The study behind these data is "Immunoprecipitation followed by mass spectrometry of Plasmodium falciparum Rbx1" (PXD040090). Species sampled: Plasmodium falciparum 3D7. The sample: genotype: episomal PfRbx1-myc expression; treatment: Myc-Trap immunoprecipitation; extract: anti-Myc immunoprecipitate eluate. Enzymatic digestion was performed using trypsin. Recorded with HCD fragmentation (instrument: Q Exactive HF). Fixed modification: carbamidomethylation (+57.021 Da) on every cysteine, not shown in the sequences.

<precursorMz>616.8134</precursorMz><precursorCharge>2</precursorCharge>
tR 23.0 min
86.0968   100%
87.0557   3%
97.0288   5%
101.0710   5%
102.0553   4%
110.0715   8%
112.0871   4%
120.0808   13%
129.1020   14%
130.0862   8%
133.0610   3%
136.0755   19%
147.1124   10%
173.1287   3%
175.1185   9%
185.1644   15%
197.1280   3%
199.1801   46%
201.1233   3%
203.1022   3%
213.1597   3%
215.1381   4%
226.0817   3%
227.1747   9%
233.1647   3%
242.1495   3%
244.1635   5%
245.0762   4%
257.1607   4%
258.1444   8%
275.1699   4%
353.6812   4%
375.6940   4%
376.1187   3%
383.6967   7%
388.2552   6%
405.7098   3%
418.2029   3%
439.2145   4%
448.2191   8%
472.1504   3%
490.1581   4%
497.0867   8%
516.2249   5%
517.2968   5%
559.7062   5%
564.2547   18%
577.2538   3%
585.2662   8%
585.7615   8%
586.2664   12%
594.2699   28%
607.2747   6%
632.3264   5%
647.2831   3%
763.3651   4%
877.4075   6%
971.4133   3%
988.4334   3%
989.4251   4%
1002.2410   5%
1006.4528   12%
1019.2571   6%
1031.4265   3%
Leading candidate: LIENMDELQK (99%)
Calculated mass: 1231.6118 Da
Bond coverage: 8 of 9
Residues whose order the peaks leave open: none
Assignments: 86.0968 (imm L/I), 87.0557 (imm N), 101.0710 (imm Q), 102.0553 (imm E), 129.1020 (y1-H2O), 130.0862 (y1-NH3), 147.1124 (y1), 199.1801 (a2), 227.1747 (b2), 242.1495 (internal LQ), 245.0762 (internal DE), 257.1607 (y2-H2O), 258.1444 (y2-NH3), 275.1699 (y2), 376.1187 (internal MDE), 388.2552 (y3), 490.1581 (internal ENMD), 517.2968 (y4), 632.3264 (y5), 763.3651 (y6), 877.4075 (y7), 988.4334 (y8-H2O), 989.4251 (y8-NH3), 1006.4528 (y8)